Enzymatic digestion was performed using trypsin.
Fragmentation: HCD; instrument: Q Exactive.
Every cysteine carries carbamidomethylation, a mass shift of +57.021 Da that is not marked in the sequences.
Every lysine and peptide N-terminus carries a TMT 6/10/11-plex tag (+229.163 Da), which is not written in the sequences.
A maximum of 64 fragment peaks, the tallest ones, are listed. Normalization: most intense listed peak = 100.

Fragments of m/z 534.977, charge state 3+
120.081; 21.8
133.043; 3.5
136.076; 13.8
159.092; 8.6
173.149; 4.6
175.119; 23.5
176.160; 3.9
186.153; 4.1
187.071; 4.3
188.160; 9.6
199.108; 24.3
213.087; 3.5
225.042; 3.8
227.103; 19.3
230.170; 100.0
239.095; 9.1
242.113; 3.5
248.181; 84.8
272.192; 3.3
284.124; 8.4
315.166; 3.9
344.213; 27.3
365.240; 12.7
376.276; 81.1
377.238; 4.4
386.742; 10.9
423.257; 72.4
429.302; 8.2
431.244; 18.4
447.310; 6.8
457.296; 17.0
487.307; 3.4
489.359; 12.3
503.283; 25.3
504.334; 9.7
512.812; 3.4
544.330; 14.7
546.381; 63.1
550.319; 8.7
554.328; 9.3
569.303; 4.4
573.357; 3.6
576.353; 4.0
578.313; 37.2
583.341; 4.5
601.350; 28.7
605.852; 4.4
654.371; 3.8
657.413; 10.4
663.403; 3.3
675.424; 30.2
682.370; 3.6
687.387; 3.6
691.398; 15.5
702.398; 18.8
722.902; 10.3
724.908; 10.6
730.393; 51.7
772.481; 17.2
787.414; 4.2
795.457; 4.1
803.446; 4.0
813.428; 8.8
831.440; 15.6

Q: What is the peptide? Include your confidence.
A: {"NISGETPEGIK": "confident"}

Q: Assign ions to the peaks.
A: {"376.276": "y(1)", "489.359": "y(2)", "546.381": "y(3)", "675.424": "y(4)", "772.481": "y(5)", "386.742": "y(5) 2+", "344.213": "b(1)", "457.296": "b(2)", "544.330": "b(3)", "601.350": "b(4)", "730.393": "b(5)", "831.440": "b(6)", "657.413": "y(4)-H2O", "583.341": "b(4)-H2O", "813.428": "b(6)-H2O", "429.302": "a(2)", "573.357": "a(4)", "702.398": "a(5)", "803.446": "a(6)", "284.124": "PEG internal", "230.170": "whole tag"}